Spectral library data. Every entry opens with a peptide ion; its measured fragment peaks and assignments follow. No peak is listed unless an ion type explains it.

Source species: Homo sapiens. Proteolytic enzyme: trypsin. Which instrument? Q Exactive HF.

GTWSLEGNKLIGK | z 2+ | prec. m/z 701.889
129.102 377 y1-H2O
130.086 137 y1-NH3
131.081 39 a2
147.113 187 y1
159.077 58 b2
159.092 999 imm W
186.123 39 y2-H2O
204.134 487 y2
317.218 144 y3
327.145 136 b3-H2O
414.177 48 b4-H2O
430.302 92 y4
432.188 38 b4
486.294 37 y9(2+)
529.813 46 y10(2+)
614.342 93 y11-NH3(2+)
622.851 53 y11(2+)
693.365 207 p-NH3(2+)
729.466 253 y7
840.486 33 y8-H2O
858.500 289 y8
971.592 228 y9
1058.618 267 y10
1086.547 101 b10
ID confidence: 99%

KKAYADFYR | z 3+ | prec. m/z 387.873
120.081 687 imm F
129.103 999 b2(2+)
129.113 39 imm R
136.076 682 imm Y
158.093 84 y1-NH3
175.119 506 y1
207.113 91 internal AY-CO
235.108 180 internal AY
240.172 38 b2-NH3
257.199 35 b2
263.101 33 internal DF
311.208 136 b3-NH3
321.157 170 y2-NH3
338.182 793 y2
485.251 894 y3
582.270 127 y4-H2O
600.276 585 y4
660.334 45 b6-NH3
671.314 147 y5
ID confidence: 99%

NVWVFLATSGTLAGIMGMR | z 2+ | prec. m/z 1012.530
159.092 705 imm W
175.119 200 y1
186.124 369 a2
214.118 409 b2
258.159 244 internal VW-CO
286.157 325 internal VW
363.182 86 y3
400.198 918 b3
433.221 182 internal WVF
494.219 186 y4
499.265 322 b4
629.306 62 b5-NH3
646.329 181 b5
664.327 329 y6
735.363 203 y7
759.416 55 b6
949.496 85 y9
1006.519 612 y10
1093.546 509 y11
1194.591 733 y12
1247.621 65 y13-H2O
1265.636 999 y13
1378.713 476 y14
1525.782 663 y15
1624.831 215 y16
ID confidence: 99%

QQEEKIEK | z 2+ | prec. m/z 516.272
101.071 105 a1
102.056 138 imm E
129.103 863 y1-H2O
130.087 386 y1-NH3
147.113 621 y1
239.115 115 b2-H2O
240.097 403 b2-NH3
257.125 39 b2
258.145 374 y2-H2O
259.091 40 internal EE
276.156 268 y2
368.156 93 b3-H2O
369.140 108 b3-NH3
369.692 37 b6-H2O(2+)
371.229 32 y3-H2O
379.207 63 y6-H2O(2+)
389.240 206 y3
434.216 77 b7-H2O(2+)
497.199 155 b4-H2O
498.189 61 b4-NH3
500.269 78 internal EEKI
507.268 999 p-H2O(2+)
507.763 789 p-NH3(2+)
625.294 202 b5-H2O
628.366 33 y5-H2O
646.375 165 y5
775.420 261 y6
867.424 135 b7-H2O
868.407 92 b7-NH3
885.436 40 b7
ID confidence: 98%